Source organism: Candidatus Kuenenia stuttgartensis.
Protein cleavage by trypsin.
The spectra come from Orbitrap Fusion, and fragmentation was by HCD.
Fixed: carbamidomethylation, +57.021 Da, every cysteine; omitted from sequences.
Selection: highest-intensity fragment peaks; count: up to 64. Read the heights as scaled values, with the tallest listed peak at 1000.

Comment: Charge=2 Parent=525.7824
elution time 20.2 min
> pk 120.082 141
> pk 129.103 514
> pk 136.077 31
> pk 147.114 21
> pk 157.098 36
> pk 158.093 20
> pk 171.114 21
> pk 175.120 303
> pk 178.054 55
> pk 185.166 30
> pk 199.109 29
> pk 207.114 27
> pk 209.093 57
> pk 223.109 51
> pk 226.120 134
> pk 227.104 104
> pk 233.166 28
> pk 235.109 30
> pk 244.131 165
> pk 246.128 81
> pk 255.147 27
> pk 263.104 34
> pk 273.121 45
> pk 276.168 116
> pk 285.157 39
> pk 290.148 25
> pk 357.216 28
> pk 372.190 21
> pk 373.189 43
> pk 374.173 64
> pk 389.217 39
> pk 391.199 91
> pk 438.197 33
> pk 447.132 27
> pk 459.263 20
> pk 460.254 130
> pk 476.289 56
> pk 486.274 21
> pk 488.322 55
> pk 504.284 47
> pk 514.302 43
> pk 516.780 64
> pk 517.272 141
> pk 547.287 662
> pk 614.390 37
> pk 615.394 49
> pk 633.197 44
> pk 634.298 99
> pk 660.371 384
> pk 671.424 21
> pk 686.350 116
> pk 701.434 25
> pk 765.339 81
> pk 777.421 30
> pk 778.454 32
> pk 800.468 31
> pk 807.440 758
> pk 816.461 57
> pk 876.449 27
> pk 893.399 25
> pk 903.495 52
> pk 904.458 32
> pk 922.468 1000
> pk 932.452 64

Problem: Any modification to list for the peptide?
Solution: No modification to report.

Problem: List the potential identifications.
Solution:
  KDFLSAVDR [99%]

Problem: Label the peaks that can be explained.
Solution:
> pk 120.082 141 imm(F)
> pk 129.103 514 ?
> pk 136.077 31 ?
> pk 147.114 21 ?
> pk 157.098 36 ?
> pk 158.093 20 y1-NH3
> pk 171.114 21 internal AV
> pk 175.120 303 y1
> pk 178.054 55 ?
> pk 185.166 30 ?
> pk 199.109 29 ?
> pk 207.114 27 ?
> pk 209.093 57 ?
> pk 223.109 51 ?
> pk 226.120 134 b2-H2O
> pk 227.104 104 b2-NH3
> pk 233.166 28 ?
> pk 235.109 30 internal DF-CO
> pk 244.131 165 b2
> pk 246.128 81 ?
> pk 255.147 27 ?
> pk 263.104 34 internal DF
> pk 273.121 45 y2-NH3
> pk 276.168 116 ?
> pk 285.157 39 ?
> pk 290.148 25 y2
> pk 357.216 28 ?
> pk 372.190 21 y3-NH3
> pk 373.189 43 b3-H2O
> pk 374.173 64 b3-NH3
> pk 389.217 39 y3
> pk 391.199 91 b3
> pk 438.197 33 ?
> pk 447.132 27 ?
> pk 459.263 20 ?
> pk 460.254 130 y4
> pk 476.289 56 a4
> pk 486.274 21 b4-H2O
> pk 488.322 55 ?
> pk 504.284 47 b4
> pk 514.302 43 ?
> pk 516.780 64 precursor-H2O++
> pk 517.272 141 precursor-NH3++
> pk 547.287 662 y5
> pk 614.390 37 ?
> pk 615.394 49 ?
> pk 633.197 44 ?
> pk 634.298 99 ?
> pk 660.371 384 y6
> pk 671.424 21 ?
> pk 686.350 116 ?
> pk 701.434 25 ?
> pk 765.339 81 ?
> pk 777.421 30 ?
> pk 778.454 32 ?
> pk 800.468 31 ?
> pk 807.440 758 y7
> pk 816.461 57 ?
> pk 876.449 27 b8
> pk 893.399 25 ?
> pk 903.495 52 ?
> pk 904.458 32 y8-H2O
> pk 922.468 1000 y8
> pk 932.452 64 ?

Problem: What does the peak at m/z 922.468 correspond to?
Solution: m/z 922.468, ion y8, the last 8 residues (DFLSAVDR), charge 1+.

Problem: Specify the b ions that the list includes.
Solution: b2, b3, b4 and b8.

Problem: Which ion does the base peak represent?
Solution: m/z 922.468 is assigned as y8, that is, the last 8 residues (DFLSAVDR), charge 1+.